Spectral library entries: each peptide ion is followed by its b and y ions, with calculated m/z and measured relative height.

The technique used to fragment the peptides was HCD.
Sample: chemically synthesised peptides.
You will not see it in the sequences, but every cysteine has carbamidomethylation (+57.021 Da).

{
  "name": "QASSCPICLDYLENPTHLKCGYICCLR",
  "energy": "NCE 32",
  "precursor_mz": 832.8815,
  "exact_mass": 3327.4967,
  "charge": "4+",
  "mz": [839.405, 960.948, 896.426, 1156.535, 534.198, 200.103, 1017.490, 1101.464, 608.264, 1229.559, 1099.021, 744.334, 740.354, 941.433, 1293.092, 374.167, 1213.077, 175.119, 721.348, 1342.643, 932.443, 287.135, 1132.476, 790.878, 448.234, 559.939, 904.365, 615.283, 631.250, 288.203, 1479.702, 884.412, 671.825, 862.397, 1677.802, 597.953, 640.967],
  "i": [999, 925, 768, 684, 677, 630, 620, 619, 614, 540, 498, 472, 445, 431, 396, 394, 382, 368, 356, 307, 259, 221, 204, 132, 129, 127, 123, 123, 118, 118, 114, 110, 107, 102, 81, 69, 47],
  "annotation": ["y13++", "y15++", "y14++", "y18++", "b5", "b2", "y16++", "y8", "y4", "y9", "y17++", "b7", "y11++", "y7", "y20++", "b4", "y19++", "y1", "y5", "y10", "y22+++", "b3", "b10", "y12++", "y3", "y13+++", "b8", "y9++", "b6", "y2", "y11", "y6", "y10++", "y20+++", "y13", "y14+++", "y15+++"]
}

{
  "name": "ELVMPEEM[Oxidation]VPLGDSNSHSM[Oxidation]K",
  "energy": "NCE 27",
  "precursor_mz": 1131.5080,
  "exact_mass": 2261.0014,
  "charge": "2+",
  "mz": [895.390, 1188.531, 960.910, 342.202, 1789.773, 243.134, 978.395, 1010.445, 806.346, 1074.485, 1287.600, 1434.635, 381.180, 473.243, 975.416, 605.271, 1091.479, 147.113],
  "i": [999, 848, 536, 426, 380, 267, 158, 140, 121, 120, 112, 71, 66, 59, 59, 55, 52, 24],
  "annotation": ["y16++", "y11", "y17++", "b3", "y16", "b2", "y9", "y18++", "y7", "b9", "y12", "y13", "y3", "b4", "b8", "y5", "y10", "y1"]
}

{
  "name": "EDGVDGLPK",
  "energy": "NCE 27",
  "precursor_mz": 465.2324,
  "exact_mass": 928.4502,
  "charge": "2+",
  "mz": [529.298, 244.166, 685.388, 414.271, 800.415, 147.113, 245.077, 628.366, 357.250, 302.098, 314.687, 343.198, 400.711, 401.167, 265.153, 516.194],
  "i": [999, 878, 304, 298, 78, 70, 67, 63, 32, 28, 25, 18, 15, 6, 2, 1],
  "annotation": ["y5", "y2", "y7", "y4", "y8", "y1", "b2", "y6", "y3", "b3", "y6++", "y7++", "y8++", "b4", "y5++", "b5"]
}

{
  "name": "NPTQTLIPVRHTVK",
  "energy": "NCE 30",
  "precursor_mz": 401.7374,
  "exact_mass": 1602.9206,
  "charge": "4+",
  "mz": [418.759, 147.113, 542.257, 475.301, 279.508, 836.510, 246.181, 655.341, 212.103, 441.209, 313.151, 640.389, 739.457, 370.232, 347.229],
  "i": [999, 346, 188, 155, 133, 85, 81, 64, 60, 59, 44, 42, 41, 20, 18],
  "annotation": ["y7++", "y1", "b5", "y8++", "y7+++", "y7", "y2", "b6", "b2", "b4", "b3", "y5", "y6", "y6++", "y3"]
}

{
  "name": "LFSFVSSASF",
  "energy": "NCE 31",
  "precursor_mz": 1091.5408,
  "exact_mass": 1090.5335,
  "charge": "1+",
  "mz": [594.329, 597.288, 839.430, 495.260, 681.361, 498.219, 926.462, 348.192, 744.356, 261.160, 831.388, 253.118, 768.393, 411.187],
  "i": [999, 935, 731, 650, 572, 497, 428, 367, 317, 249, 210, 202, 200, 167],
  "annotation": ["b5", "y6", "b8", "b4", "b6", "y5", "b9", "b3", "y7", "b2", "y8", "y2", "b7", "y4"]
}

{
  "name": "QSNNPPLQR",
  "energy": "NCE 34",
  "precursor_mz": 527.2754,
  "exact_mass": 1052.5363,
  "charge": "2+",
  "mz": [610.367, 513.314, 305.687, 838.453, 724.410, 175.119, 925.485, 216.098, 303.178, 416.262, 330.141, 257.161, 444.184, 362.709, 879.432],
  "i": [999, 381, 249, 210, 158, 118, 82, 74, 74, 49, 25, 23, 23, 8, 5],
  "annotation": ["y5", "y4", "y5++", "y7", "y6", "y1", "y8", "b2", "y2", "y3", "b3", "y4++", "b4", "y6++", "b8"]
}

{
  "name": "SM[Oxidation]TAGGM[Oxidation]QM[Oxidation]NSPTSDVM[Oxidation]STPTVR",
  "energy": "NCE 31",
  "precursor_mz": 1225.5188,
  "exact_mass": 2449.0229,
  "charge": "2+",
  "mz": [472.288, 1306.631, 660.367, 807.403, 175.119, 1393.663, 1507.706, 573.336, 906.471, 1021.498, 235.075, 1108.530, 1144.407, 1209.578, 1057.375],
  "i": [999, 556, 217, 205, 204, 128, 114, 114, 75, 59, 55, 54, 52, 50, 45],
  "annotation": ["y4", "y12", "y6", "y7", "y1", "y13", "y14", "y5", "y8", "y9", "b2", "y10", "b11", "y11", "b10"]
}

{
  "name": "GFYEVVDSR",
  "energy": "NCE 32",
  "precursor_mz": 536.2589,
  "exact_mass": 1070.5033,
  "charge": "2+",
  "mz": [575.315, 262.151, 704.357, 867.421, 476.246, 377.178, 205.097, 368.160, 497.203, 175.119, 434.214, 596.271, 288.161, 238.627],
  "i": [999, 939, 884, 720, 492, 214, 196, 168, 82, 70, 40, 17, 9, 7],
  "annotation": ["y5", "y2", "y6", "y7", "y4", "y3", "b2", "b3", "b4", "y1", "y7++", "b5", "y5++", "y4++"]
}

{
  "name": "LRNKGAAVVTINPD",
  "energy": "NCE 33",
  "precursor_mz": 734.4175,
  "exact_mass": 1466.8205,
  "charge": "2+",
  "mz": [231.098, 1237.738, 345.140, 909.563, 619.372, 1123.695, 505.809, 810.494, 405.751, 1010.611, 455.285, 562.351, 640.389, 711.426, 512.330, 384.235, 134.045],
  "i": [999, 398, 171, 152, 145, 140, 116, 102, 80, 73, 62, 41, 37, 31, 19, 16, 15],
  "annotation": ["y2", "b12", "y3", "b9", "b12++", "b11", "b10++", "b8", "b8++", "b10", "b9++", "b11++", "b6", "b7", "b4", "b3", "y1"]
}

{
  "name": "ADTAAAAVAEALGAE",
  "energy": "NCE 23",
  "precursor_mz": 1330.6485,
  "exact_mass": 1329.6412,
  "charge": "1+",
  "mz": [942.453, 1055.537, 671.336, 871.416, 1112.558, 1183.595, 742.373, 572.267, 660.320, 501.230, 759.388, 830.425, 901.463, 589.283, 430.193, 972.500, 389.203, 460.240, 359.156, 276.119],
  "i": [999, 609, 543, 522, 434, 397, 323, 231, 87, 72, 62, 50, 27, 21, 18, 12, 11, 7, 5, 3],
  "annotation": ["b11", "b12", "b8", "b10", "b13", "b14", "b9", "b7", "y7", "b6", "y8", "y9", "y10", "y6", "b5", "y11", "y4", "y5", "b4", "y3"]
}